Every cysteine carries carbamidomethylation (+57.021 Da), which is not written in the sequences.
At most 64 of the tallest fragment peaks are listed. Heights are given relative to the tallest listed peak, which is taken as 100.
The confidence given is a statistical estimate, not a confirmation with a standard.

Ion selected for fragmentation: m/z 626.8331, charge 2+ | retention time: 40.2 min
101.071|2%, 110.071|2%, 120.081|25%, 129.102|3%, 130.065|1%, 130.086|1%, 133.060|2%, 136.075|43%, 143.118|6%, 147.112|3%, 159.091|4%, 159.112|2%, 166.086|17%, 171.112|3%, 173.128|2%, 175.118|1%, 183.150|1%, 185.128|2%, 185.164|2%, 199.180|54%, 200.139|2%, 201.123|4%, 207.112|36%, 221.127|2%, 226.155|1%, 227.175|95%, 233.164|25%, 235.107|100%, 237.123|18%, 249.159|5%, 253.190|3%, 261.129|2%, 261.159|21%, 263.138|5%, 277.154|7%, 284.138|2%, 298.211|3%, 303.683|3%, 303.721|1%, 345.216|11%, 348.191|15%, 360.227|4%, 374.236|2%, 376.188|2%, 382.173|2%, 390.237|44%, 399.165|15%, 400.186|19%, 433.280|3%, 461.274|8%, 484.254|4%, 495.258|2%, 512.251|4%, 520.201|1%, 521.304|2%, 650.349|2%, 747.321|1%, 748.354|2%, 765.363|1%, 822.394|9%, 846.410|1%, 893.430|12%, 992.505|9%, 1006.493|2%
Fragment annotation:
233.164 → a2
120.081 → Imm-F
261.159 → b2
893.430 → y8
992.505 → y9
822.394 → y7
360.227 → b3
147.112 → y1
129.102 → y1-H2O
650.349 → y5
521.304 → y4
101.071 → Imm-Q
748.354 → y6-NH3
374.236 → y3
765.363 → y6
130.086 → y1-NH3
Best hit: FLVAGDEFQVK
Posterior probability: 0.99
Alternatives: none close
PTMs: none | Theoretical neutral mass: 1251.6499 Da | Precursor error: +1.4 ppm | Order taken from the database: F1-L2, Q9-V10

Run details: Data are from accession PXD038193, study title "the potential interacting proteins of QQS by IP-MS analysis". Organism(s): Arabidopsis thaliana. Sample details: material: anthers; time: flower stage 12-15; genotype: wild type; extract: anti-FLAG immunoprecipitation. Proteolysis: trypsin. The spectra come from LTQ, and fragmentation was by HCD.